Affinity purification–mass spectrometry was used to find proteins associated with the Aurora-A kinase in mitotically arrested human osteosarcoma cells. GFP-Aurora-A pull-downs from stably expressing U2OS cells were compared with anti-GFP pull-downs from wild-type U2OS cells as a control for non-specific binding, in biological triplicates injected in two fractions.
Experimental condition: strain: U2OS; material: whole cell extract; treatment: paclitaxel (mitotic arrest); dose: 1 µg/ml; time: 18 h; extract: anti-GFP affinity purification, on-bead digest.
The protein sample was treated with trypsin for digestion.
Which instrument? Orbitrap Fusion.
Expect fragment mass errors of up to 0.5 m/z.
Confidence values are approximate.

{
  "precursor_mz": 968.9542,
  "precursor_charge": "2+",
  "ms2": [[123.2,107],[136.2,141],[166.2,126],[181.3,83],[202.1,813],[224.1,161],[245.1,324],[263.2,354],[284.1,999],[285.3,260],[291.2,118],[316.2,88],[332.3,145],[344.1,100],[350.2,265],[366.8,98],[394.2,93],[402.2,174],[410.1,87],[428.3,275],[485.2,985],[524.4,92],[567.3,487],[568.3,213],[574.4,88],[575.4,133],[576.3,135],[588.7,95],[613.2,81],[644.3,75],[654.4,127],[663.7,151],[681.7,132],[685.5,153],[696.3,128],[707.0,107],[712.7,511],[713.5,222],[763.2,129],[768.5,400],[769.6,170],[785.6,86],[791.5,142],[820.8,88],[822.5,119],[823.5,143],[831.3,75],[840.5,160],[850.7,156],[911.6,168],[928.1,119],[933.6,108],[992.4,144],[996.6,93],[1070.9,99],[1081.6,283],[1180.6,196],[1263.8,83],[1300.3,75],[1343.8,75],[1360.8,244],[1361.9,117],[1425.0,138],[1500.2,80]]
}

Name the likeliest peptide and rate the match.
FDSYPM(+15.99)VLGAQHFHSGK - 0.95

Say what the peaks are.
136.2: imm(Y); 245.1: b2-18; 263.2: b2; 291.2: y3; 332.3: b3-18; 350.2: b3; 428.3: y4; 575.4: y5; 712.7: y13^2+; 785.6: y14-18^2+; 822.5: y7-18; 823.5: y7-17; 840.5: y7; 911.6: y8; 1081.6: y10; 1180.6: y11

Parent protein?
E3 ubiquitin-protein ligase TRIM21 (TRIM21, P19474), residues 325 to 341.

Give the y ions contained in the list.
y3, y4, y5, y7, y8, y10, y11 and y13.

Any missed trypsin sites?
There are none.